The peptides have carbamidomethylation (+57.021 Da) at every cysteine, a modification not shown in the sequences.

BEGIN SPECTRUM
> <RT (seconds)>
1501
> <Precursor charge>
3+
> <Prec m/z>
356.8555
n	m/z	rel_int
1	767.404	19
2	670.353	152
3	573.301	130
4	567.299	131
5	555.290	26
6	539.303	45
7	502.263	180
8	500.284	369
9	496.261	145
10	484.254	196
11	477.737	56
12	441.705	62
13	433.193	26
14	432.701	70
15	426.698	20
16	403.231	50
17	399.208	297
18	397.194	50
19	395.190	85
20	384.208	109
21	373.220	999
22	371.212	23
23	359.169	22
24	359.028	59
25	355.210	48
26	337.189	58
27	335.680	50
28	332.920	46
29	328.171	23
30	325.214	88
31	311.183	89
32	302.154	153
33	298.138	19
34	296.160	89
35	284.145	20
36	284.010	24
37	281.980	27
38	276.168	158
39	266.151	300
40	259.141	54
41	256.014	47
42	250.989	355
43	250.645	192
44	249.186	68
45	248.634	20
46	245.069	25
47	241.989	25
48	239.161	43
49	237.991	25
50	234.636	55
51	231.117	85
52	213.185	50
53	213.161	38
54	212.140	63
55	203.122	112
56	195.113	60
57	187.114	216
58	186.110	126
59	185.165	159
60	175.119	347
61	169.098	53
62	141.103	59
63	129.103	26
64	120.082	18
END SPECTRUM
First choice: MVAPPAEPTR
Assignment confidence: almost certain
Mass error: +1.2 ppm; Precursor neutral mass: 1067.545 Da
Fragment matches: {"y3": 373.220, "y1": 175.119, "APP internal": 266.151, "b4": 399.208, "y3^2+": 187.114, "y4-H2O": 484.254, "y4": 502.263, "y2": 276.168, "b3": 302.154, "y6": 670.353, "b5": 496.261, "b6": 567.299, "y5": 573.301, "a2": 203.122, "y7^2+": 384.208, "b2": 231.117, "PP internal": 195.113, "AP-CO internal": 141.103, "APPA internal": 337.189, "y2-NH3": 259.141, "AP internal": 169.098, "y6^2+": 335.680, "y3-H2O": 355.210, "a6": 539.303, "y5-H2O": 555.290, "a4": 371.212, "b3-H2O": 284.145, "y7": 767.404, "PAE internal": 298.138}

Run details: Source species: Homo sapiens. The digest was prepared with trypsin. Ions fragmented via HCD.